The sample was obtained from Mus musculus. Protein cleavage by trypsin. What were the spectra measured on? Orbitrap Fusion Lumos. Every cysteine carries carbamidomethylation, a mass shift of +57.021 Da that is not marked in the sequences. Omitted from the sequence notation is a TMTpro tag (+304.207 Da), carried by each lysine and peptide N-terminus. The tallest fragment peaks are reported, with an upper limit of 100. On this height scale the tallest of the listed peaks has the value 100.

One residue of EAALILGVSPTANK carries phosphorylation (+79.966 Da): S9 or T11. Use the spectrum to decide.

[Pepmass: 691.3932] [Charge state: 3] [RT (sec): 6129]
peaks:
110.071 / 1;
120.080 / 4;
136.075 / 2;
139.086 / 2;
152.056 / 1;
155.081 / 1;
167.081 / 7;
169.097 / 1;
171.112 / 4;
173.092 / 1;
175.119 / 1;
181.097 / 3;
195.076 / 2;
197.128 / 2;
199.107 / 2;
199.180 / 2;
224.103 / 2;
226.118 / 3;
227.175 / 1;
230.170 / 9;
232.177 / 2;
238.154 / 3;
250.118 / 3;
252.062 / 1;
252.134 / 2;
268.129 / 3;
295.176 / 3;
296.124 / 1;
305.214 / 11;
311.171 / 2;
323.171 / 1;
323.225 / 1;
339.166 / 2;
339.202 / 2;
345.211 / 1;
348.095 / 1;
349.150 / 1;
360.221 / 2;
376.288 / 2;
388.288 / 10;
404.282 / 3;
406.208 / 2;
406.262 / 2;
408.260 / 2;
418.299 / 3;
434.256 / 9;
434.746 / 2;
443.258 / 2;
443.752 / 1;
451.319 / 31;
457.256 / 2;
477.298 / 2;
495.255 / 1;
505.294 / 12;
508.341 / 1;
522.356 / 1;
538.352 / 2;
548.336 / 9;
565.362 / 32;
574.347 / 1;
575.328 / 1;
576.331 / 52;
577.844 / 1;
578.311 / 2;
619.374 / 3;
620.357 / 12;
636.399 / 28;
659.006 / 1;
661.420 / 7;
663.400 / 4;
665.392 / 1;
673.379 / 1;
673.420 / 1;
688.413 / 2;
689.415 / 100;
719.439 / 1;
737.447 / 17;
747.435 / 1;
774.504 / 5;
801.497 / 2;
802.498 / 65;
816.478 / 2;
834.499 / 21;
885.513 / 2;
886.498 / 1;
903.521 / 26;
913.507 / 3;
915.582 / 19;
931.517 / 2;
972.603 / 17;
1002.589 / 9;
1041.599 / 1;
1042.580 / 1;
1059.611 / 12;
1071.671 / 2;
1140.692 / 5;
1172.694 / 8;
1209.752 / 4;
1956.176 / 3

The modification lies on S9, hence EAALILGVS(ph)PTANK. There is a fit between y4 at 737.447 and y5 at 834.499 and S9, and none between y4 at 737.447 and y5 at 834.499 and T11.

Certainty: very high, 99%
Peak assignments:
689.415 b4
802.498 b5
576.331 b3
565.362 y2
451.319 y1
636.399 y3
903.521 y6-98
834.499 y5
915.582 b6
737.447 y4
972.603 b7
505.294 b2
1059.611 y8-98
305.214 tag ion
434.256 b1
548.336 a3
1002.589 y7-98
1172.694 y9-98
661.420 a4
1140.692 b9-98
774.504 a5
171.112 internal LG
619.374 y3-17
181.097 internal PT-18
199.107 internal PT
406.262 a1
199.180 internal LI-28
477.298 a2
360.221 y4-18(2+)
1071.671 b8
227.175 internal LI
173.092 internal TA
155.081 internal TA-18
719.439 y4-18